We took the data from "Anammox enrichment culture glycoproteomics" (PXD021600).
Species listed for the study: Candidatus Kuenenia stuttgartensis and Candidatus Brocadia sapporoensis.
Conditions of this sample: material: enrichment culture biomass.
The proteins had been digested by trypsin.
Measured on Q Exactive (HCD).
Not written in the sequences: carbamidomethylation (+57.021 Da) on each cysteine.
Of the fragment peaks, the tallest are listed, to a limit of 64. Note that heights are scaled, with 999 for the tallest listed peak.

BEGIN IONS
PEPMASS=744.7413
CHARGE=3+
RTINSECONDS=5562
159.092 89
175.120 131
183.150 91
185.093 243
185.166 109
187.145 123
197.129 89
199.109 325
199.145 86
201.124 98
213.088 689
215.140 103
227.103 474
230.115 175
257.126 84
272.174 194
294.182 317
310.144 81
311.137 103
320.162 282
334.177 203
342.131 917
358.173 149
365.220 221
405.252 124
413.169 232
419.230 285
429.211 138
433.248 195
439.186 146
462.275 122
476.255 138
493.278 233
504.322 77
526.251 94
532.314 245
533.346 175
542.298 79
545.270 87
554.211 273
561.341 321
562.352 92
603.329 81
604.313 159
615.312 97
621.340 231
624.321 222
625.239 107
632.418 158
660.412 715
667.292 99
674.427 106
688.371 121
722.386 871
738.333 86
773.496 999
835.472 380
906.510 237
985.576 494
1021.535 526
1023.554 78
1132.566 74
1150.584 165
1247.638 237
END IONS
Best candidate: KLGYVVIPDPEDALTQQAFK [almost certain]
Modifications: none | Calculated monoisotopic mass: 2231.1838 Da | Backbone bonds with an ion: 14 of 19 | Protein: Glutamate synthase (NADPH) large chain (KsCSTR_11170, Q1PYI0) | Observed mass: 2231.202 Da | Order not fixed by the main ion series: K1-Y4, P8-D9, F19-K20
Fragment matches: internal PD-CO = 185.093, internal LT-CO = 187.145, internal LT-H2O = 197.129, internal PE-CO = 199.109, internal VV = 199.145, internal PD = 213.088, internal LT = 215.140, internal PE = 227.103, internal TQ = 230.115, internal QQ = 257.126, y2 = 294.182, internal PDP = 310.144, internal GYV = 320.162, internal LGY = 334.177, internal DPE = 342.131, internal TQQ = 358.173, y3 = 365.220, internal PEDA = 413.169, internal GYVV = 419.230, internal TQQA = 429.211, internal LGYV = 433.248, internal PDPE = 439.186, b4 = 462.275, y4-NH3 = 476.255, y4 = 493.278, internal PEDAL = 526.251, a5 = 533.346, internal PDPED = 554.211, b5 = 561.341, y5-NH3 = 604.313, y11-H2O++ = 615.312, y5 = 621.340, y11++ = 624.321, a6 = 632.418, b6 = 660.412, y6 = 722.386, b7 = 773.496, y7 = 835.472, y8 = 906.510, b9 = 985.576, y9 = 1021.535, y10-H2O = 1132.566, y10 = 1150.584, y11 = 1247.638